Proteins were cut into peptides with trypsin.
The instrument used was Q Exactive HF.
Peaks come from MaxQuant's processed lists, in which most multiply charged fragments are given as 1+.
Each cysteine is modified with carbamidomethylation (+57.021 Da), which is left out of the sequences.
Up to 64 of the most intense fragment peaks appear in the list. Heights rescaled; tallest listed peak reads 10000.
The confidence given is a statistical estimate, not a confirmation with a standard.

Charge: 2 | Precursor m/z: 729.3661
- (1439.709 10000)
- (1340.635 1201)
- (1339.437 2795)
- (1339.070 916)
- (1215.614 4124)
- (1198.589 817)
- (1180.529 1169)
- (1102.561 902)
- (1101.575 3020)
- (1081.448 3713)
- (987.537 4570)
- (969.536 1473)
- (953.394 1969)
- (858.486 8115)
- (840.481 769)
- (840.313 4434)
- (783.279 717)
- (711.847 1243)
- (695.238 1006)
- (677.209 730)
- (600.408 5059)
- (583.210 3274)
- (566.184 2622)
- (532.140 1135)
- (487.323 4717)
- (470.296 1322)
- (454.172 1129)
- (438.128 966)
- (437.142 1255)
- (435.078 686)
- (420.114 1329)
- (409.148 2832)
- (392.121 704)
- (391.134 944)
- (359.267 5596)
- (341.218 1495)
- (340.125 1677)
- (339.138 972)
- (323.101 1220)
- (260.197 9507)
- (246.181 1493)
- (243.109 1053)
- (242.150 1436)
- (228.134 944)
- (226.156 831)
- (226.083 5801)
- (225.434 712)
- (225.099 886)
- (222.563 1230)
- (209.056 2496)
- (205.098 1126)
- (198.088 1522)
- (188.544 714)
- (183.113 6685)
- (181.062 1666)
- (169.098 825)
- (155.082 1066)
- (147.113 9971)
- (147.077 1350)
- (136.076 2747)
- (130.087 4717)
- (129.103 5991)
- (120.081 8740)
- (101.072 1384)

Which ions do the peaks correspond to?
101.072 → a1
129.103 → y1-18
130.087 → y1-17
147.113 → y1
225.099 → b2-18
226.083 → b2-17
228.134 → internal-QV
242.150 → internal-LQ
243.109 → b2
260.197 → y2
339.138 → b3-18
340.125 → b3-17
341.218 → internal-LQV
359.267 → y3
454.172 → b4-17
470.296 → y4-17
487.323 → y4
583.210 → b5-17
600.408 → y5
840.313 → b7-18
840.481 → y7-18
858.486 → y7
953.394 → b8-18
969.536 → y8-18
987.537 → y8
1081.448 → b9-18
1101.575 → y9
1180.529 → b10-18
1198.589 → y10-17
1215.614 → y10

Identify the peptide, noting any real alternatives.
QNNNEEELQVLK
Assignment confidence: 99%
Could also be: none found

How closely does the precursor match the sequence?
The m/z calculates to 729.3652, so the error is +1.3 ppm.

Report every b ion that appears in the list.
b2.